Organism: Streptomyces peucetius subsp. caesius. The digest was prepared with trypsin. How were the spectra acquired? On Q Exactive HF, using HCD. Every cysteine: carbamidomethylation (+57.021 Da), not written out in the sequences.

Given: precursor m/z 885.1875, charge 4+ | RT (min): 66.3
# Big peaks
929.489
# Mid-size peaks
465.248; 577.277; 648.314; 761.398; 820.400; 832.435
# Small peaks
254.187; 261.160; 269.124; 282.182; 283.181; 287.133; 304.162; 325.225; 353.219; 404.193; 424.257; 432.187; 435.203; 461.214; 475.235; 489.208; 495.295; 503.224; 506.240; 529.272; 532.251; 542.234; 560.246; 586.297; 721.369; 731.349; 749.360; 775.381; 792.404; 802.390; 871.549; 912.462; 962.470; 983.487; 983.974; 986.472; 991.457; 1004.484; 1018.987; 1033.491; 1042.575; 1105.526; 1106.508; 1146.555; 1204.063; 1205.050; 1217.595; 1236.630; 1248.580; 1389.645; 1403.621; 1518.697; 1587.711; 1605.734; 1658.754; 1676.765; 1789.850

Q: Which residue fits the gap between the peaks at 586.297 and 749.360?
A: The gap amounts to 163.063; the matching residue is tyrosine (Y) at residue mass 163.063.

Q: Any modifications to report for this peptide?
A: No modifications to list.

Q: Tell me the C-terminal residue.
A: R (arginine).

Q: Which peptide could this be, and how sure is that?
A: FLGPGGGYAPSPEADWHLLAGDESALPAIAAAMER
Estimated confidence: 99%
Alternatives: none found

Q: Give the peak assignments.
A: [(261.160, "b2"), (269.124, "internal GPGG"), (282.182, "internal ALP"), (287.133, "y2-NH3"), (304.162, "y2"), (353.219, "internal ALPA"), (424.257, "internal PAIAA"), (432.187, "internal PGGGY"), (435.203, "y3"), (465.248, "y9++"), (489.208, "y4-NH3"), (495.295, "internal PAIAAA"), (503.224, "internal PGGGYA"), (506.240, "y4"), (529.272, "b6"), (560.246, "y5-NH3"), (577.277, "y5"), (586.297, "b7"), (648.314, "y6"), (721.369, "a8"), (731.349, "b8-H2O"), (749.360, "b8"), (761.398, "y7"), (792.404, "a9"), (802.390, "b9-H2O"), (820.400, "b9"), (832.435, "y8"), (912.462, "y9-NH3"), (929.489, "y9"), (983.487, "b19++"), (986.472, "b11-H2O"), (1004.484, "b11"), (1042.575, "y10"), (1204.063, "b24-H2O++"), (1248.580, "b25++")]

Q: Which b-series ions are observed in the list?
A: b2, b6, b7, b8, b9, b11, b19 and b25.

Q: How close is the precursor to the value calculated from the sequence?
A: The calculated m/z comes out at 885.1831, for an error of +4.9 ppm.

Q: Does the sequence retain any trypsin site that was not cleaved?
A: Missed cleavages: none.